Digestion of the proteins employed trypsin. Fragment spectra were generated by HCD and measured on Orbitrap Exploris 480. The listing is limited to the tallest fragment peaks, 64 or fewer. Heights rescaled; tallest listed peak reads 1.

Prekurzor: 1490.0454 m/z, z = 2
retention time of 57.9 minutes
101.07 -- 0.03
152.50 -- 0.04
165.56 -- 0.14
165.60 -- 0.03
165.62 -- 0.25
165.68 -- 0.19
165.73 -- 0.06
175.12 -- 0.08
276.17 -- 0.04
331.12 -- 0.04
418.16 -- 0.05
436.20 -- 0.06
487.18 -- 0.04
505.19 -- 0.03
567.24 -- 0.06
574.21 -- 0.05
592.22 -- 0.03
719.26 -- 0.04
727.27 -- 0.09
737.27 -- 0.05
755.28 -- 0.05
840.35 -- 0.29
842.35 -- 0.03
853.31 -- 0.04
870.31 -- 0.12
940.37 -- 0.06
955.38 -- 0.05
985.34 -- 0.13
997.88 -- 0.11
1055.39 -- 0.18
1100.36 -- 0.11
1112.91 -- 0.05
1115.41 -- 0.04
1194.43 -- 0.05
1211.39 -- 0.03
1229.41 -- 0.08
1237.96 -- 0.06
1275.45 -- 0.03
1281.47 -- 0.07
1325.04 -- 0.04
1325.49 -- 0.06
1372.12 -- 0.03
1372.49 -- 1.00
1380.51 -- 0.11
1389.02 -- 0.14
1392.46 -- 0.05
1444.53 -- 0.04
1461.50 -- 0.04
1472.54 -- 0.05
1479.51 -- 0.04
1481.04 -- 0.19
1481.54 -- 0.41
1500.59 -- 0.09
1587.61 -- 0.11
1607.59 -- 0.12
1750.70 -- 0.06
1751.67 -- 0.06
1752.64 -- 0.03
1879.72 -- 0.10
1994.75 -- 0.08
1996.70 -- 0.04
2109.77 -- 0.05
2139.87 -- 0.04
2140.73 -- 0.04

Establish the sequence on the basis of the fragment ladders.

The precursor m/z of 1490.0454 at charge 2+ translates to a neutral mass of 2978.076 Da.

y-ion series, C-terminus onward, starting at 19.018 (water plus a proton):
y1 175.12: +156.10 = R
y2 276.17: +101.05 = T
y3 436.20: +160.03 = C(+57.02)
y4 567.24: +131.04 = M
y5 727.27: +160.03 = C(+57.02)
y6 840.35: +113.08 = L/I
y7 955.38: +115.03 = D
y8 1115.41: +160.03 = C(+57.02)
y9 1275.45: +160.04 = C(+57.02)
y10 1372.49: +97.04 = P
y11 1500.59: +128.10 = K
y12 1587.61: +87.02 = S
y14 1879.72: +292.11 = a gap that fits E + Y (order open)
y15 1994.75: +115.03 = D
y16 2109.77: +115.02 = D
From the final y ion to the full peptide (MH+): 869.31 = a gap, not read here

b fragments, read from the N-terminus, starting with one proton (1.007):
b? 331.12: +330.11 = a gap, not read here
b? 418.16: +87.04 = S
b? 505.19: +87.03 = S
b? 592.22: +87.03 = S
b? 755.28: +163.06 = Y
b? 870.31: +115.03 = D
b? 985.34: +115.03 = D
b? 1100.36: +115.02 = D
b? 1229.41: +129.05 = E
b? 1392.46: +163.05 = Y
b? 1479.51: +87.05 = S
b? 1607.59: +128.08 = K

The steps fix [330.11 Da]SSSYDDDEYSKPC[Carbamidomethyl]C[Carbamidomethyl]DLC[Carbamidomethyl]MC[Carbamidomethyl]TR, where a mass stands for residues that they leave open. I and L are not distinguished.

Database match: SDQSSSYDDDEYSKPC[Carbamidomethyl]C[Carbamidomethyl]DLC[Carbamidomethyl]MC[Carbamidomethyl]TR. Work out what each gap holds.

The gap of 330.11 is SDQ, calculated 330.118.
Peptide mass: 2978.077 Da (calculated).

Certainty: 0.99
Interpreted peaks: 101.07 is Q immonium, 175.12 is y1, 276.17 is y2, 331.12 is b3, 418.16 is b4, 436.20 is y3, 487.18 is b5-H2O, 505.19 is b5, 567.24 is y4, 574.21 is b6-H2O, 592.22 is b6, 727.27 is y5, 737.27 is b7-H2O, 755.28 is b7, 840.35 is y6, 870.31 is b8, 940.37 is y14++, 955.38 is y7, 985.34 is b9, 997.88 is y15++, 1055.39 is y16++, 1100.36 is b10, 1112.91 is y17++, 1115.41 is y8, 1194.43 is y18++, 1211.39 is b11-H2O, 1229.41 is b11, 1237.96 is y19++, 1275.45 is y9, 1281.47 is y20++, 1372.49 is y10, 1380.51 is y22-NH3++, 1389.02 is y22++, 1392.46 is b12, 1461.50 is b13-H2O, 1479.51 is b13, 1481.04 is prec-H2O++, 1481.54 is prec-NH3++, 1500.59 is y11, 1587.61 is y12, 1607.59 is b14, 1879.72 is y14, 1994.75 is y15, 2109.77 is y16